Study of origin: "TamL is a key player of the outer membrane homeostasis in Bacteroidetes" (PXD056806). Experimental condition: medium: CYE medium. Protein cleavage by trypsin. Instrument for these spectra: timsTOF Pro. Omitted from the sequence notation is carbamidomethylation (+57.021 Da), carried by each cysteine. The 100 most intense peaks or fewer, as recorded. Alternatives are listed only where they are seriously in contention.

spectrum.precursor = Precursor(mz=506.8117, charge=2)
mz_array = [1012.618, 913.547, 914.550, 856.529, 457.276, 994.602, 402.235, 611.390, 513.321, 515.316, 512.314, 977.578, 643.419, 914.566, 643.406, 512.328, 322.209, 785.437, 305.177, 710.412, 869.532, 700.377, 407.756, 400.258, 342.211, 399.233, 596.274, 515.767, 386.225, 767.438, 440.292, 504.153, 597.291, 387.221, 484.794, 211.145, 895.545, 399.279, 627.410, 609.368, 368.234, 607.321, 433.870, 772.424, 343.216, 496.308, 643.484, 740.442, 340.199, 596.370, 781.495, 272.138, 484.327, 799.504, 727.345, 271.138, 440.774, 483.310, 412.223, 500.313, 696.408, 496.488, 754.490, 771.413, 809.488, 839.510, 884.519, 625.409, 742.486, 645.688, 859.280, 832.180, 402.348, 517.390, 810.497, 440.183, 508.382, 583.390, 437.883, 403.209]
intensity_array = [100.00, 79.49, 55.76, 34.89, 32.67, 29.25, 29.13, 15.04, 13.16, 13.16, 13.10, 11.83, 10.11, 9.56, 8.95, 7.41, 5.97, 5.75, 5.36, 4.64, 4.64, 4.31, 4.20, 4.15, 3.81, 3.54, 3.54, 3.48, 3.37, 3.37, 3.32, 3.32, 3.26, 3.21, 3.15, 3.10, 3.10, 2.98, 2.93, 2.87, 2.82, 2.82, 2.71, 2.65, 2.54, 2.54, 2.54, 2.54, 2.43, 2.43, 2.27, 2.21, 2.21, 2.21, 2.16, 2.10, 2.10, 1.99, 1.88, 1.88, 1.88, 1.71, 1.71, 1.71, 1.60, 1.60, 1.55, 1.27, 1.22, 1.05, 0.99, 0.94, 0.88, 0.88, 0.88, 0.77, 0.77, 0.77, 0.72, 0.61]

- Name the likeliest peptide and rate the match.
  VGGGVKIPTGK (prob. 99%)

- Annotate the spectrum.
  1012.618: prec
913.547: y10
914.550: y10+i
856.529: y9
457.276: y10²⁺
402.235: y4
611.390: b7
515.316: y5
643.419: y6
322.209: y6²⁺
305.177: y3
400.258: y8²⁺
342.211: int(GGVK)
211.145: int(IP)
895.545: y10-H2O
781.495: y8-H2O
799.504: y8
271.138: b4
809.488: b9
839.510: y9-NH3
625.409: y6-H2O
742.486: y7
810.497: b9+i
583.390: a7